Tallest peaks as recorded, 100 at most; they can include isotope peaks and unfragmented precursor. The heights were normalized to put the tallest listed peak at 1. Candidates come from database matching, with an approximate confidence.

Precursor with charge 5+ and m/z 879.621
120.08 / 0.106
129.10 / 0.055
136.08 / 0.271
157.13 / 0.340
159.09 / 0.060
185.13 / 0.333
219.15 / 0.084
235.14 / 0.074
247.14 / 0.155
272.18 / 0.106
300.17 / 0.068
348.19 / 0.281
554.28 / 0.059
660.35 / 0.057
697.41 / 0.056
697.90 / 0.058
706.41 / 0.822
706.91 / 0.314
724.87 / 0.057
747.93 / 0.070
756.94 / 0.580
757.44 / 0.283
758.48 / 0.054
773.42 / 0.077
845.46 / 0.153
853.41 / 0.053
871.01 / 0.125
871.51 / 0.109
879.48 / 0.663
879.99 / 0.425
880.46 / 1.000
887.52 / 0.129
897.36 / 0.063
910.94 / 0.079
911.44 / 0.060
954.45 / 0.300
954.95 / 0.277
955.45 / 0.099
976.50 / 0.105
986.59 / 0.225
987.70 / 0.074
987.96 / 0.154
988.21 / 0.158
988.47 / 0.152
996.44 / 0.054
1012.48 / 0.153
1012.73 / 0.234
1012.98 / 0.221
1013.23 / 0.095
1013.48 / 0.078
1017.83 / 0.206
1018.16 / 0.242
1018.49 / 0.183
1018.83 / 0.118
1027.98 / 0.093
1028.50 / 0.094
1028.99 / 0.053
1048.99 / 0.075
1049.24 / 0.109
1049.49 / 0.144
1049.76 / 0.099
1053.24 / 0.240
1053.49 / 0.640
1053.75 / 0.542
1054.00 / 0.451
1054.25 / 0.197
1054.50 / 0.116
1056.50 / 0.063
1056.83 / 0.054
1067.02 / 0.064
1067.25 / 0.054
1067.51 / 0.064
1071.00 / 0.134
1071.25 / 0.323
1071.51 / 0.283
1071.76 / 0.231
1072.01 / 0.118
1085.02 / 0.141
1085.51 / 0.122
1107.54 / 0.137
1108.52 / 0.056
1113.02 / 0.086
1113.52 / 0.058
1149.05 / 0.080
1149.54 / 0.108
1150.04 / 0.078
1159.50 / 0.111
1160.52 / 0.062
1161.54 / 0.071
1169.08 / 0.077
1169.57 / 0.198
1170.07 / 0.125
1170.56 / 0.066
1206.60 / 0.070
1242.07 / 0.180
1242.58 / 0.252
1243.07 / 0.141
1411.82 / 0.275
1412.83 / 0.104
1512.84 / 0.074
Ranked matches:
1) IAYVDQSHSNIDPEKTIWQNFSDEQELVMMGGKQVNSR, 99%
Elemental formula: C189H293N53O64S2
Monoisotopic mass: 4393.0743 Da
Explained intensity: 26%
Cleavages seen: 16 of 37
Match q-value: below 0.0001
Taxon: Cellulophaga lytica
Observed mass: 4393.069 Da
Marked peaks: 845.46 y8; 976.50 y9 +M; 1107.54 y10 +M; 554.28 y10^2+; 1206.60 y11 +V; 660.35 y12^2+ +L; 724.87 y13^2+ +E; 853.41 y15^2+ +EQ; 910.94 y16^2+ +D; 954.45 y17^2+ +S; 1027.98 y18^2+ +F; 1085.02 y19^2+ +N; 1149.05 y20^2+ +Q; 1242.07 y21^2+ +W; 1017.83 y26^3+; 185.13 b2 +IA; 348.19 b3 +Y; 157.13 a2; 120.08 Imm-F; 136.08 Imm-Y; 159.09 Imm-W; 911.44 y16^2+ iso1; 954.95 y17^2+ iso1; 955.45 y17^2+ iso2; 1018.16 y26^3+ iso1; 1018.49 y26^3+ iso2; 1018.83 y26^3+ iso3; 1085.51 y19^2+ iso1; 1242.58 y21^2+ iso1

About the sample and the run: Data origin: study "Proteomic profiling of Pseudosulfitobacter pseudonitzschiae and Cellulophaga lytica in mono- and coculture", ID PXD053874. The study's record names Cellulophaga lytica and Pseudosulfitobacter pseudonitzschiae. Conditions of this sample: material: cells from agar colonies; medium: RMAR agar (1.2% agar). Proteins were subjected to digestion with trypsin. Mass spectrometer Orbitrap Exploris 480, fragmentation HCD.